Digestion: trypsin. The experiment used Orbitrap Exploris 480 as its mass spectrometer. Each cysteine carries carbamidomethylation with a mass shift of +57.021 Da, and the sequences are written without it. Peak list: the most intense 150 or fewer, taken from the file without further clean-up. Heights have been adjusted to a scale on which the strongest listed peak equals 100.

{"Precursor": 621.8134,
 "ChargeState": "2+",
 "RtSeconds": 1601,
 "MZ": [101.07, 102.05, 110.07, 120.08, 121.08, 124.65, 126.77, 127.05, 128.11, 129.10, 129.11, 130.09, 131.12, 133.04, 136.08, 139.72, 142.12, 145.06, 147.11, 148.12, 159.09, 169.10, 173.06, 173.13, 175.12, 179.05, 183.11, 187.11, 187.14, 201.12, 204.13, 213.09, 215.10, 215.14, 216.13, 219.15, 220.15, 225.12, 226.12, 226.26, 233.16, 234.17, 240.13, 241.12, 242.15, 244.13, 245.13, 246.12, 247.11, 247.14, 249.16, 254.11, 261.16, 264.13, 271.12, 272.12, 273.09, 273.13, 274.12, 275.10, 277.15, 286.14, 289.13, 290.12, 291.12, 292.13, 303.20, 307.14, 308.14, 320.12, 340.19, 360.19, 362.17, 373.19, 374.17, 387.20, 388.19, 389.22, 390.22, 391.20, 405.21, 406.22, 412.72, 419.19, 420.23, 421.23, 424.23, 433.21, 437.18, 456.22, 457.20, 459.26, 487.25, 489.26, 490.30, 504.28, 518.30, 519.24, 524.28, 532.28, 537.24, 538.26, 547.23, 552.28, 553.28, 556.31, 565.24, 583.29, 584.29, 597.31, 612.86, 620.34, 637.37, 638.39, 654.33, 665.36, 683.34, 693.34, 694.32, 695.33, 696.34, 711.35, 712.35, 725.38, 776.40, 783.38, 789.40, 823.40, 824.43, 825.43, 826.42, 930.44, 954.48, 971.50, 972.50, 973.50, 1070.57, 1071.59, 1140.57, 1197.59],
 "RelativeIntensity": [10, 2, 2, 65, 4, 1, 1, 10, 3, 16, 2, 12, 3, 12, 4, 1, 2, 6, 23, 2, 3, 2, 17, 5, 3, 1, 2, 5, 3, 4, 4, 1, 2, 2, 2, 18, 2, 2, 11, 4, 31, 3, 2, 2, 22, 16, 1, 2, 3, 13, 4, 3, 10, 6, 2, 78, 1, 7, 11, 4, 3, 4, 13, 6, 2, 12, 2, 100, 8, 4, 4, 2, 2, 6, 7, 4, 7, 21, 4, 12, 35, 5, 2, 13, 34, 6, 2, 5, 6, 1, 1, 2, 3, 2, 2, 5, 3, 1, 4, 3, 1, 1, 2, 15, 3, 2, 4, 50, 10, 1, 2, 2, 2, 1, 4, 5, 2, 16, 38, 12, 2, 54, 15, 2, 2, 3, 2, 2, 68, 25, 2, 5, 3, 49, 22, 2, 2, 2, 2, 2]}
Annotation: 307.14 -> y2, 272.12 -> b3, 824.43 -> y6, 120.08 -> imm(F), 711.35 -> y5, 583.29 -> y4, 971.50 -> y7, 694.32 -> y5-NH3, 405.21 -> internal-IQY, 420.23 -> y3, 233.16 -> internal-FI-CO, 825.43 -> y6+i, 147.11 -> y1, 972.50 -> y7+i, 242.15 -> internal-IQ, 389.22 -> internal-FIQ, 219.15 -> internal-VF-CO, 173.06 -> b2, 129.10 -> y1-H2O, 244.13 -> a3, 552.28 -> internal-FIQY, 712.35 -> y5+i, 247.14 -> internal-VF, 419.19 -> b4, 289.13 -> y2-H2O, 695.33 -> y5-NH3+i, 292.13 -> internal-QY, 391.20 -> a4, 133.04 -> imm(C(cam)), 130.09 -> y1-NH3, 274.12 -> internal-IC, 261.16 -> internal-FI, 584.29 -> y4+i, 101.07 -> imm(Q), 308.14 -> y2+i, 273.13 -> b3+i, 290.12 -> y2-NH3, 145.06 -> a2, 437.18 -> internal-YIC, 264.13 -> internal-QY-CO, 421.23 -> y3+i, 187.11 -> internal-DV-CO, 504.28 -> a5, 406.22 -> internal-IQY+i, 565.24 -> internal-QYIC, 121.08 -> imm(F)+i, 136.08 -> imm(Y), 249.16 -> internal-YI-CO, 390.22 -> internal-FIQ+i, 277.15 -> internal-YI, 518.30 -> internal-IQYI, 553.28 -> internal-FIQY+i, 532.28 -> b5, 254.11 -> b3-H2O, 234.17 -> internal-FI-CO+i, 215.10 -> internal-DV, 246.12 -> internal-IC-CO, 973.50 -> y7+2i, 1070.57 -> y8, 220.15 -> internal-VF-CO+i, 148.12 -> y1+i, 412.72 -> y6^2, 291.12 -> y2-NH3+i, 362.17 -> internal-DVF, 823.40 -> b7, 245.13 -> a3+i
Match: GDVFIQYICK
Conf.: firm
Molecular formula: C57H87N13O16S; Calculated monoisotopic mass: 1241.6114 Da; Matched intensity: 83%; Cleavages seen: 8 of 9; Neutral mass: 1241.612 Da; Order taken from the database: G1-D2